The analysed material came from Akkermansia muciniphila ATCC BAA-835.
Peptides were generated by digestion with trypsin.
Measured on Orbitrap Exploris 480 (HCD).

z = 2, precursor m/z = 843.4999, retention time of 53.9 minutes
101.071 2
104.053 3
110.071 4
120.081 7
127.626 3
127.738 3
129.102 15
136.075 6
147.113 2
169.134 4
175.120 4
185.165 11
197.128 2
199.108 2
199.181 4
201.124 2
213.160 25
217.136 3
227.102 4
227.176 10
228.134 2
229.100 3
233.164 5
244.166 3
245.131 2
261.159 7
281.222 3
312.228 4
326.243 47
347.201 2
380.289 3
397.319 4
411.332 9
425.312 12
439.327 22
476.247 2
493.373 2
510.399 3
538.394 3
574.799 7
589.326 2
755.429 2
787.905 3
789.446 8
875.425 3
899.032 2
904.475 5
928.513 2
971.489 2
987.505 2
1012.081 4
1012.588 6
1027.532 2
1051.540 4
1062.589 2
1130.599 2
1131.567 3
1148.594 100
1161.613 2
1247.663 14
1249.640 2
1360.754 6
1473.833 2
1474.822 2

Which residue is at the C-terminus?
Arginine, R.

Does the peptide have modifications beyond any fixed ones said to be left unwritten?
Negative.

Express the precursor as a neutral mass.
That works out to 1684.985 Da: (m/z − 1.00728) × 2.

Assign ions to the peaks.
175.120 (y1 +R); 347.201 (y3 +TA); 476.247 (y4 +E); 589.326 (y5 +L); 789.446 (y7 +SL); 904.475 (y8 +D); 1051.540 (y9 +F); 1148.594 (y10 +P); 574.799 (y10^2); 1247.663 (y11 +V); 1360.754 (y12 +L); 1473.833 (y13 +L); 213.160 (b2 +LV); 326.243 (b3 +L); 439.327 (b4 +L); 538.394 (b5 +V); 1130.599 (y10-H2O); 1131.567 (y10-NH3); 185.165 (a2); 411.332 (a4); 510.399 (a5); 169.134 (internal-VP-CO); 197.128 (internal-VP); 199.181 (internal-LL-CO); 201.124 (internal-SL); 227.176 (internal-LL); 425.312 (internal-VLLV); 120.081 (immonium F)

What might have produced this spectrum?
1. LVLLVPFDSLLETAR [high, 99%]